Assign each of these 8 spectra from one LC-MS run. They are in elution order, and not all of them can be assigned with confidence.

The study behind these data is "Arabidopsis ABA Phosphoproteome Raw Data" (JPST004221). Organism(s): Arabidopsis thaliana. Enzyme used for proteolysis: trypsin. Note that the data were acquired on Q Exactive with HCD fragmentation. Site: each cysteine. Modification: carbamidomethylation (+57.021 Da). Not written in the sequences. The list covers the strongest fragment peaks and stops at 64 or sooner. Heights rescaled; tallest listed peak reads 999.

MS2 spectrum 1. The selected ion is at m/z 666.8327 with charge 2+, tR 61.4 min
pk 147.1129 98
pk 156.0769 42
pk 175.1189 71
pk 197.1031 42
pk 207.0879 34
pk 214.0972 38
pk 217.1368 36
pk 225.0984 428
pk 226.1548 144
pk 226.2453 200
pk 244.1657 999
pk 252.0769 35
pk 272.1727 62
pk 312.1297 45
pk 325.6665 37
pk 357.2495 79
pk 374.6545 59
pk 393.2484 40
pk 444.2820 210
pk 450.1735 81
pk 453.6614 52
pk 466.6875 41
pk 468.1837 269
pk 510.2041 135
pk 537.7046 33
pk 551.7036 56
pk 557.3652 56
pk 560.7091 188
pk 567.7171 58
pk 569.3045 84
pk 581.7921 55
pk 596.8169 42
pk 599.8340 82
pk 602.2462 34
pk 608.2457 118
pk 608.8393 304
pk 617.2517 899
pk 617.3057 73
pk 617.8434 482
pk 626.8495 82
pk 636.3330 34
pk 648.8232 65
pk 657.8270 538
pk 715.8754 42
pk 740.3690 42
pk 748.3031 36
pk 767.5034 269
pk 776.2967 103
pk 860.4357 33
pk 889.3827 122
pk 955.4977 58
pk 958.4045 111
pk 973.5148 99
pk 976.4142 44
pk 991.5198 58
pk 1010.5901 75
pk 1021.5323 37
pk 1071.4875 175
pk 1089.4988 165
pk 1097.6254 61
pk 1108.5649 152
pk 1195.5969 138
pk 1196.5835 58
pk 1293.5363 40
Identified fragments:
* 147.1129 = y1 +K
* 244.1657 = y2 +P
* 357.2495 = y3 +L
* 444.2820 = y4 +S
* 557.3652 = y5 +I
* 767.5034 = y7 +PI
* 1021.5323 = y9 +SS[Phospho]
* 1108.5649 = y10 +S
* 1195.5969 = y11 +S
* 225.0984 = b2 +HS
* 312.1297 = b3 +S
* 776.2967 = b7
* 889.3827 = b8 +I
* 976.4142 = b9 +S
* 1089.4988 = b10 +L
* 226.1548 = y2-H2O
* 1010.5901 = y10-H3PO4
* 1097.6254 = y11-H3PO4
* 207.0879 = b2-H2O
* 468.1837 = b5-H3PO4
* 958.4045 = b9-H2O
* 991.5198 = b10-H3PO4
* 1071.4875 = b10-H2O
* 197.1031 = a2
* 748.3031 = a7
* 617.8434 = precursor-H3PO4++
* 657.8270 = precursor-H2O++
Best hit: HSSSS[Phospho]PIISLPK
Match confidence: favoured, 80%
Other candidates: HSSS[Phospho]SPIISLPK [outside chance, 20%]
Same sequence; the site is what is uncertain.
Precursor neutral mass: 1331.651 Da

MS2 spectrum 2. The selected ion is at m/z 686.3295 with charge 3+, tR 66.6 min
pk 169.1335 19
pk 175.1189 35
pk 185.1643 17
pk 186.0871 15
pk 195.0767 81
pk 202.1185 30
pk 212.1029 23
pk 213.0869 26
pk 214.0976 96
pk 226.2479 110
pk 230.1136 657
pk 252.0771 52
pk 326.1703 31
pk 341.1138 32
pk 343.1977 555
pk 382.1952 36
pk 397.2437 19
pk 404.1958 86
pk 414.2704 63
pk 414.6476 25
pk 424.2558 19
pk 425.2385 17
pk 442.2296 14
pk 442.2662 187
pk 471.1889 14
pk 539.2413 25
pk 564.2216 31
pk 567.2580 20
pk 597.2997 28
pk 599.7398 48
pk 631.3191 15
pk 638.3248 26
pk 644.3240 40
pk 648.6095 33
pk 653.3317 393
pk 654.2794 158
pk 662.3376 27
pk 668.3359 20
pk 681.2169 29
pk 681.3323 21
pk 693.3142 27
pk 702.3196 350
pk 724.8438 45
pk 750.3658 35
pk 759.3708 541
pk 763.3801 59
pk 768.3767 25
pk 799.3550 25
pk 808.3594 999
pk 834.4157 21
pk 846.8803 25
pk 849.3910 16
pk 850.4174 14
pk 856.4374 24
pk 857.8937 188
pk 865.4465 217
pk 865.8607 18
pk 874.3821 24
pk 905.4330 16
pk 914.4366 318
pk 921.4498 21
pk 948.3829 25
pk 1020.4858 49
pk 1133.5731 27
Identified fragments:
* 175.1189 = y1 +R
* 597.2997 = y5
* 948.3829 = y8 +PSS[Phospho]
* 702.3196 = y12++
* 808.3594 = y14++ +PD
* 857.8937 = y15++ +V
* 914.4366 = y16++ +L
* 230.1136 = b2 +TQ
* 343.1977 = b3 +L
* 442.2662 = b4 +V
* 653.3317 = y12-H3PO4++
* 693.3142 = y12-H2O++
* 759.3708 = y14-H3PO4++
* 799.3550 = y14-H2O++
* 865.4465 = y16-H3PO4++
* 905.4330 = y16-H2O++
* 212.1029 = b2-H2O
* 213.0869 = b2-NH3
* 326.1703 = b3-NH3
* 424.2558 = b4-H2O
* 425.2385 = b4-NH3
* 202.1185 = a2
* 414.2704 = a4
* 668.3359 = PDPTTR internal
Best hit: TQLVPDPTTRPSS[Phospho]SSFTR
Match confidence: uncertain, 50%
Other candidates: TQLVPDPTTRPS[Phospho]SSSFTR [outside chance, 30%]; anything else [outside chance, 20%]
Same sequence; the site is what is uncertain.
Precursor neutral mass: 2055.967 Da

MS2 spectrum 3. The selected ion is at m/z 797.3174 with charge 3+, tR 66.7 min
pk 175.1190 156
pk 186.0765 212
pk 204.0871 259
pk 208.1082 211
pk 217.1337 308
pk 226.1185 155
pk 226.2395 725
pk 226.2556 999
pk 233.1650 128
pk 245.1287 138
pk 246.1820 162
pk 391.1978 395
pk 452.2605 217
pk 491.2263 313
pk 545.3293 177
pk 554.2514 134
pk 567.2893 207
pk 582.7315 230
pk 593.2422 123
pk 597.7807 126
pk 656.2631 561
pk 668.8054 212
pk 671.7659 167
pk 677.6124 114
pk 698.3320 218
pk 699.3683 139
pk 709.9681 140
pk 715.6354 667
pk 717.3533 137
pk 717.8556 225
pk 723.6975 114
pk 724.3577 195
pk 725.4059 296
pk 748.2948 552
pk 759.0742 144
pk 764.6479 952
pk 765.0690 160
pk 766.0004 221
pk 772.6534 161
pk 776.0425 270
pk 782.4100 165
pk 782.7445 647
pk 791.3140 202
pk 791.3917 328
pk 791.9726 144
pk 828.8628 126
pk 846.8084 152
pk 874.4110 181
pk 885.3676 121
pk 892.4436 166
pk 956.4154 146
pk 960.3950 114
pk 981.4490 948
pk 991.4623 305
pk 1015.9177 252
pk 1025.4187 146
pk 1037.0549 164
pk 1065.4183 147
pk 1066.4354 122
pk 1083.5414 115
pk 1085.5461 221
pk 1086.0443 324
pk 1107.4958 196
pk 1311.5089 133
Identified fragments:
* 175.1190 = y1 +R
* 567.2893 = y5
* 698.3320 = y6 +M
* 981.4490 = y9 +PGE
* 491.2263 = y9++
* 671.7659 = y12++ +HGS[Phospho]
* 748.2948 = y19+++
* 245.1287 = b2 +FP
* 593.2422 = b9++
* 846.8084 = b14++
* 1107.4958 = y11-H3PO4
* 554.2514 = y11-H3PO4++
* 960.3950 = y17-H3PO4++
* 656.2631 = b11-H3PO4++
* 217.1337 = a2
* 791.3140 = precursor-H2O+++
Best hit: FPQDMHEYHGS[Phospho]PGEMGTSFR
Match confidence: probable, 90%
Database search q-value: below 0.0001 | Precursor neutral mass: 2388.930 Da

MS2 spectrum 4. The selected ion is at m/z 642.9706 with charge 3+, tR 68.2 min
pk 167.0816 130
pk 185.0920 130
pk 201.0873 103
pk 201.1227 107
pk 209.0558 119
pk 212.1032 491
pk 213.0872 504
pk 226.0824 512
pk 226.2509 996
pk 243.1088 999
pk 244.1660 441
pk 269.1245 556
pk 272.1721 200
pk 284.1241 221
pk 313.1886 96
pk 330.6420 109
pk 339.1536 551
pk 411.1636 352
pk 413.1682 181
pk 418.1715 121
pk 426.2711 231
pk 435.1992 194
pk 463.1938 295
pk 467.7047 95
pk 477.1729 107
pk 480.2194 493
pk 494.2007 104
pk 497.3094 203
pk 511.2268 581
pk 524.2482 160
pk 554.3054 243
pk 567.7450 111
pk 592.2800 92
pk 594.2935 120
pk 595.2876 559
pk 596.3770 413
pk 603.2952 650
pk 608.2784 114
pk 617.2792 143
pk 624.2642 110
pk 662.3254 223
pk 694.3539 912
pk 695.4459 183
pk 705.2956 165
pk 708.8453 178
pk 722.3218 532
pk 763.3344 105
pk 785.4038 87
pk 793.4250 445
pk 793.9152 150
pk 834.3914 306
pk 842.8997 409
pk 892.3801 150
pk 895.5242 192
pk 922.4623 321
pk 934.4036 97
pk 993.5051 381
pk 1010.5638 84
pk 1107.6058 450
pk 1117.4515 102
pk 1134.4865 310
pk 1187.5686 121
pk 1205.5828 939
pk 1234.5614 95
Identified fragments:
* 244.1660 = y2 +PK
* 411.1636 = y3 +S[Phospho]
* 524.2482 = y4 +L
* 595.2876 = y5 +A
* 694.3539 = y6 +V
* 793.4250 = y7 +V
* 922.4623 = y8 +E
* 993.5051 = y9 +A
* 1205.5828 = y11 +PD
* 603.2952 = y11++
* 708.8453 = y13++ +PN
* 842.8997 = y16++ +PGN
* 243.1088 = b2 +NQ
* 511.2268 = b5 +PGN
* 608.2784 = b6 +P
* 722.3218 = b7 +N
* 934.4036 = b9 +PD
* 1134.4865 = b11 +AE
* 313.1886 = y3-H3PO4
* 426.2711 = y4-H3PO4
* 497.3094 = y5-H3PO4
* 596.3770 = y6-H3PO4
* 695.4459 = y7-H3PO4
* 895.5242 = y9-H3PO4
* 1107.6058 = y11-H3PO4
* 1187.5686 = y11-H2O
* 554.3054 = y11-H3PO4++
* 594.2935 = y11-H2O++
* 793.9152 = y16-H3PO4++
* 834.3914 = y16-NH3++
* 226.0824 = b2-NH3
* 494.2007 = b5-NH3
* 705.2956 = b7-NH3
* 1117.4515 = b11-NH3
* 185.0920 = PD-CO internal
* 201.0873 = AE internal
* 212.1032 = NP internal
* 213.0872 = PD internal
* 269.1245 = PGN internal
* 284.1241 = PDA internal
* 413.1682 = PDAE internal
* 480.2194 = PGNPN internal
* 624.2642 = PNPDAE internal
Best hit: NQPGNPNPDAEVVALS[Phospho]PK
Match confidence: secure, 99%
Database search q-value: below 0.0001 | Precursor neutral mass: 1925.890 Da

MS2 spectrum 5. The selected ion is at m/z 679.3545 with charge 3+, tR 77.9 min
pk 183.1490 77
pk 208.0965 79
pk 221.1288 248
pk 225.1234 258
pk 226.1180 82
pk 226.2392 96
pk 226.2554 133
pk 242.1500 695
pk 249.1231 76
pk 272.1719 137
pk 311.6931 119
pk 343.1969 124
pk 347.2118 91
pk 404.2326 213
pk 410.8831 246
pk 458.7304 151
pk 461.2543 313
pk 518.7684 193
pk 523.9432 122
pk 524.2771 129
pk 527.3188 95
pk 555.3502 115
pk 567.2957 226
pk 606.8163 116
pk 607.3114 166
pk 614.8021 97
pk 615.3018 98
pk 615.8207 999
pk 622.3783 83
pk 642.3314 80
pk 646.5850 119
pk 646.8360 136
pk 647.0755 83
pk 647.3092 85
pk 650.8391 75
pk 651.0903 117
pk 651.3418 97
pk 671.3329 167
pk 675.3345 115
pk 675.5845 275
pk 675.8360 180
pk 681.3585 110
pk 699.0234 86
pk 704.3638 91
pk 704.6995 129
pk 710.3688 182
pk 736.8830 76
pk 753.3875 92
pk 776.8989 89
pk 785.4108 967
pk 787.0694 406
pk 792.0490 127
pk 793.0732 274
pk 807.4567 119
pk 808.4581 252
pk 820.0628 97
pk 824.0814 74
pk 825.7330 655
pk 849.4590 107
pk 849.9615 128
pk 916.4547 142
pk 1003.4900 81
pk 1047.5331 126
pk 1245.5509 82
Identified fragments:
* 555.3502 = y5
* 916.4547 = y8 +PPS[Phospho]
* 458.7304 = y8++
* 1003.4900 = y9 +S
* 614.8021 = y11++ +PQ
* 527.3188 = b5
* 808.4581 = b8 +PPS
* 615.3018 = y11++ M+1
Best hit: KLDVAPPSPQSPPS[Phospho]PPTLK
Match confidence: probable, 90%
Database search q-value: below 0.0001 | Precursor neutral mass: 2035.042 Da

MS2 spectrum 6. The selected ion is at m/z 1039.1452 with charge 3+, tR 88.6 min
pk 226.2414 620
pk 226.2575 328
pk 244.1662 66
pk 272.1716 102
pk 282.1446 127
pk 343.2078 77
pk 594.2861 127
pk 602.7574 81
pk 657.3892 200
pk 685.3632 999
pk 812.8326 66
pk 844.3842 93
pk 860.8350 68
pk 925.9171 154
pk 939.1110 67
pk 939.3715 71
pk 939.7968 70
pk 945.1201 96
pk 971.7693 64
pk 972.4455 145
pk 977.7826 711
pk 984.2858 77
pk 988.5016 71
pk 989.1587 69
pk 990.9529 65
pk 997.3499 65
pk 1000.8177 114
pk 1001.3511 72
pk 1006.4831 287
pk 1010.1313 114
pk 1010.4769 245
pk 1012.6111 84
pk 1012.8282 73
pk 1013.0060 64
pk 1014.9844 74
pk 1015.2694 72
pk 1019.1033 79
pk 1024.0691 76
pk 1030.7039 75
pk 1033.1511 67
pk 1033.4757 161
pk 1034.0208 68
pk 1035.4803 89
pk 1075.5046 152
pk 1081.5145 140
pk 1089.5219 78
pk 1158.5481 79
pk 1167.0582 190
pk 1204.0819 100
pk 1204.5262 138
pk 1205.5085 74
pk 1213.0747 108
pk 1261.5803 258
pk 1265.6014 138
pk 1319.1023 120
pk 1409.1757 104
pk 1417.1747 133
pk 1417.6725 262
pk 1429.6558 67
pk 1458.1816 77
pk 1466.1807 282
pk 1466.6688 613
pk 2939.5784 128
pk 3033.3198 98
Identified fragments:
* 685.3632 = y6
* 1204.5262 = y10
* 602.7574 = y10++
* 844.3842 = y14++
* 925.9171 = y15++ +Y
* 1261.5803 = y22++
* 1466.1807 = y26++
* 977.7826 = y26+++
* 1010.1313 = y27+++ +P
* 282.1446 = b3 +SPP
* 594.2861 = b6 +PTN
* 1265.6014 = b13
* 1417.1747 = y26-H3PO4++
* 1167.0582 = b22-H3PO4++
* 1006.4831 = precursor-H3PO4+++
* 1033.1511 = precursor-H2O+++
* 1033.4757 = precursor-NH3+++
* 1417.6725 = y26-H3PO4++ M+1
Best hit: SPPPTNPATSSLDYPSWIHQSS[Phospho]PPQTSR
Match confidence: favoured, 65%
Other candidates: SPPPTNPATSSLDYPSWIHQS[Phospho]SPPQTSR [outside chance, 20%]
Same sequence; the site is what is uncertain.
Precursor neutral mass: 3114.414 Da

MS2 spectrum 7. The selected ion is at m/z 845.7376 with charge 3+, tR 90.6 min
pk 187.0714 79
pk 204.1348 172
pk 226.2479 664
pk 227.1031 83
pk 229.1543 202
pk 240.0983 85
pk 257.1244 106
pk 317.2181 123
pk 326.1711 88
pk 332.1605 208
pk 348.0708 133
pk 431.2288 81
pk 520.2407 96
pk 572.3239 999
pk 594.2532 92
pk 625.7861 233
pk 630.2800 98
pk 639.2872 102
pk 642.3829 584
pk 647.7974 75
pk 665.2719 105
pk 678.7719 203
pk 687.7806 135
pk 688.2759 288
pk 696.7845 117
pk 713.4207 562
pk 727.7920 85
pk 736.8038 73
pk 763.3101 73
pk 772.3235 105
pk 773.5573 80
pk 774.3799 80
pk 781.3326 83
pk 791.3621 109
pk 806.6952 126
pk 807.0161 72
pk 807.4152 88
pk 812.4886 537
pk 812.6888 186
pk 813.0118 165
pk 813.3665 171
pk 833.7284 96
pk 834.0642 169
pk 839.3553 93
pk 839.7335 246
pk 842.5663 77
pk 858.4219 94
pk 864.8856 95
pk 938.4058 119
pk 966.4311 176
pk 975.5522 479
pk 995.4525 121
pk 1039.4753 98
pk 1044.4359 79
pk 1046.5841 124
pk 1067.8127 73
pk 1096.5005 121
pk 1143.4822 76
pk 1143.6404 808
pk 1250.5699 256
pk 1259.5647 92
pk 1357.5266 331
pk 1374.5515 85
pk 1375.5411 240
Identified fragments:
* 204.1348 = y2 +GK
* 317.2181 = y3 +I
* 642.3829 = y6 +PEV
* 713.4207 = y7 +A
* 812.4886 = y8 +V
* 975.5522 = y9 +Y
* 1046.5841 = y10 +A
* 1143.6404 = y11 +P
* 572.3239 = y11++
* 257.1244 = b2 +QQ
* 696.7845 = b12++
* 240.0983 = b2-NH3
* 1374.5515 = b12-H2O
* 1375.5411 = b12-NH3
* 647.7974 = b12-H3PO4++
* 687.7806 = b12-H2O++
* 688.2759 = b12-NH3++
* 736.8038 = b13-NH3++
* 772.3235 = b14-NH3++
* 813.3665 = b15-H3PO4++
* 938.4058 = b17-H2O++
* 839.7335 = precursor-H2O+++
* 227.1031 = PE internal
* 326.1711 = PEV internal
* 332.1605 = PAY internal
* 431.2288 = PAYV internal
Best hit: QQDGLLHTT[Phospho]CGTPAYVAPEVIGK
Match confidence: uncertain, 45%
Other candidates: QQDGLLHT[Phospho]TCGTPAYVAPEVIGK [uncertain, 40%]; QQDGLLHTTCGT[Phospho]PAYVAPEVIGK [outside chance, 5%]
Same sequence; the site is what is uncertain.
Precursor neutral mass: 2534.191 Da

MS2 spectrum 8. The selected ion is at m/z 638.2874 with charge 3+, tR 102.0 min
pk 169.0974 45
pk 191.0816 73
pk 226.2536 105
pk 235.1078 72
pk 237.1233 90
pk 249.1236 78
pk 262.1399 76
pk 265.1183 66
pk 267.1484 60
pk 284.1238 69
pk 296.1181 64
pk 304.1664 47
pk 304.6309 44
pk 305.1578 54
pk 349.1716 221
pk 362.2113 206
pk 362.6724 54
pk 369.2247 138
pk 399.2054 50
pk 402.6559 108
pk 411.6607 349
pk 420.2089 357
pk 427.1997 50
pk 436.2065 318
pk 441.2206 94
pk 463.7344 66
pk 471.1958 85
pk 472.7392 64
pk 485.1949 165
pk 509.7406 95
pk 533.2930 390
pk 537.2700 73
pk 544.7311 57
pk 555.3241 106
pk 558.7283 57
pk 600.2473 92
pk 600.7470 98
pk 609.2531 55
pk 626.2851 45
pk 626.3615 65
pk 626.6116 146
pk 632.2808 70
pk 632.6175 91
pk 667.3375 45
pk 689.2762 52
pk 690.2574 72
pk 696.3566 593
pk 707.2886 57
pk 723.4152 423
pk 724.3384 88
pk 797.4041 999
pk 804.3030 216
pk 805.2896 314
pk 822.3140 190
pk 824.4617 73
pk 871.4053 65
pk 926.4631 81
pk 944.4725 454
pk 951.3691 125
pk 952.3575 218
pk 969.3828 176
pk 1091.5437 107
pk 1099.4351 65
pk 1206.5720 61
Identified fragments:
* 262.1399 = y2 +DK
* 349.1716 = y3 +S
* 420.2089 = y4 +A
* 533.2930 = y5 +L
* 267.1484 = y5++
* 696.3566 = y6 +Y
* 797.4041 = y7 +T
* 399.2054 = y7++
* 944.4725 = y8 +F
* 472.7392 = y8++
* 1091.5437 = y9 +F
* 1206.5720 = y10 +D
* 707.2886 = b6
* 822.3140 = b7 +D
* 411.6607 = b7++
* 969.3828 = b8 +F
* 485.1949 = b8++
* 558.7283 = b9++ +F
* 609.2531 = b10++ +T
* 926.4631 = y8-H2O
* 463.7344 = y8-H2O++
* 537.2700 = y9-H2O++
* 441.2206 = b4-H3PO4
* 689.2762 = b6-H2O
* 690.2574 = b6-NH3
* 305.1578 = b6-H3PO4++
* 724.3384 = b7-H3PO4
* 804.3030 = b7-H2O
* 805.2896 = b7-NH3
* 362.6724 = b7-H3PO4++
* 402.6559 = b7-H2O++
* 871.4053 = b8-H3PO4
* 951.3691 = b8-H2O
* 952.3575 = b8-NH3
* 436.2065 = b8-H3PO4++
* 509.7406 = b9-H3PO4++
* 600.2473 = b10-H2O++
* 632.2808 = precursor-H2O+++
* 632.6175 = precursor-NH3+++
* 169.0974 = PA internal
* 237.1233 = TY-CO internal
* 249.1236 = FT internal
* 265.1183 = TY internal
* 284.1238 = PAD internal
* 600.7470 = b10-H2O++ M+1
Best hit: QRSS[Phospho]PADFFTYLASDK
Match confidence: favoured, 80%
Other candidates: QRS[Phospho]SPADFFTYLASDK [outside chance, 20%]
Same sequence; the site is what is uncertain.
Precursor neutral mass: 1911.840 Da